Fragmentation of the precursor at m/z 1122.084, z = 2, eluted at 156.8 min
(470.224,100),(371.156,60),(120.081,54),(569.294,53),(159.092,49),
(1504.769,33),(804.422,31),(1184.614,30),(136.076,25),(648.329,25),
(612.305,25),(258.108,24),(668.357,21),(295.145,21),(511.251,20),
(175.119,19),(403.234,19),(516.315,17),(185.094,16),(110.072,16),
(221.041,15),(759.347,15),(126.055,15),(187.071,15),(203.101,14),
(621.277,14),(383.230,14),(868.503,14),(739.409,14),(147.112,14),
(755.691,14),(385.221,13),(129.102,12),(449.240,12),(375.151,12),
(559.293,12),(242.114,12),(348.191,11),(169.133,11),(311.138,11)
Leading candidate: (+42.01)-AAGEVVVAGSAEQFQQLLQQK (high)
Modified residues: acetylation on the N-terminus; Formula: C98H159N27O33; Calculated mass: 2242.1594 Da; Share of listed intensity explained: 53%; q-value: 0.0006; Taxon: Gallus gallus; Neutral mass: 2242.153 Da; Order not fixed by the main ion series: A1-A2, G9-L17
Assignments: {"147.11": "y1", "403.23": "y3", "516.32": "y4", "1504.77": "y13", "185.09": "b2", "242.11": "b3", "371.16": "b4", "470.22": "b5", "569.29": "b6", "668.36": "b7", "739.41": "b8", "129.10": "y1-H2O", "385.22": "y3-H2O", "868.50": "y7-NH3", "187.07": "int(GE)", "258.11": "int(EQ)", "120.08": "imm F"}

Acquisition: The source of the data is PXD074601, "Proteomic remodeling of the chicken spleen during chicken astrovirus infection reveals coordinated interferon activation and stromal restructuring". The analysed material came from Gallus gallus. Sample details: strain: specific-pathogen-free White Leghorn; material: spleen; time: 4 days post-infection. The proteins were cleaved with trypsin. Spectrometer: Q Exactive.